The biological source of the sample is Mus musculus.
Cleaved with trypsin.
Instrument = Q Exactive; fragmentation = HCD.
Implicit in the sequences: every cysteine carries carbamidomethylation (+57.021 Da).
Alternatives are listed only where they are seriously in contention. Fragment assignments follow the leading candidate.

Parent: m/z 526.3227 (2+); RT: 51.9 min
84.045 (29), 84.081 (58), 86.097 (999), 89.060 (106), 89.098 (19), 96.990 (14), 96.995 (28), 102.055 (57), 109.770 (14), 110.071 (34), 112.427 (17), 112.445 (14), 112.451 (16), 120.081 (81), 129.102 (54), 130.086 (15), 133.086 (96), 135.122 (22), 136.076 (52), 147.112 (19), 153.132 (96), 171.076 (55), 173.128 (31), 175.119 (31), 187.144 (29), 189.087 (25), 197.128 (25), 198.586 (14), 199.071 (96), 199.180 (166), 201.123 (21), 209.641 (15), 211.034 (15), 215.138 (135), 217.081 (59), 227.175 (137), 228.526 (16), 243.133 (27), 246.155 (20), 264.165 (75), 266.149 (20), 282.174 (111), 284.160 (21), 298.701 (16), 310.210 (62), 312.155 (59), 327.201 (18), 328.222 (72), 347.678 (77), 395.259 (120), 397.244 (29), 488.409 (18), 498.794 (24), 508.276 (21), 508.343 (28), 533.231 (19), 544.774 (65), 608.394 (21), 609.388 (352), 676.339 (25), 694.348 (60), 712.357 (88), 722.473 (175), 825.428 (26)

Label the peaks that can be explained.
y1 +K[Label:13C(6)] = 153.132, y2 +E = 282.174, y3 +I = 395.259, y4 +L = 508.343, y5 +T = 609.388, y6 +I = 722.473, b2 +ES = 217.081, y1-H2O = 135.122, y2-H2O = 264.165, b2-H2O = 199.071, b3-H2O = 312.155, a1 = 102.055, a2 = 189.087, internal-SL-CO = 173.128, internal-IT-CO = 187.144, internal-IT-H2O = 197.128, internal-LI-CO = 199.180, internal-SL = 201.123, internal-IT = 215.138, internal-LI = 227.175, internal-IE = 243.133, internal-LIT-H2O = 310.210, internal-LIT = 328.222, Imm-E-H2O = 84.045, Imm-L/I = 86.097

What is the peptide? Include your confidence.
ESLITLIEK[Label:13C(6)]
Reliability: almost certain, 99%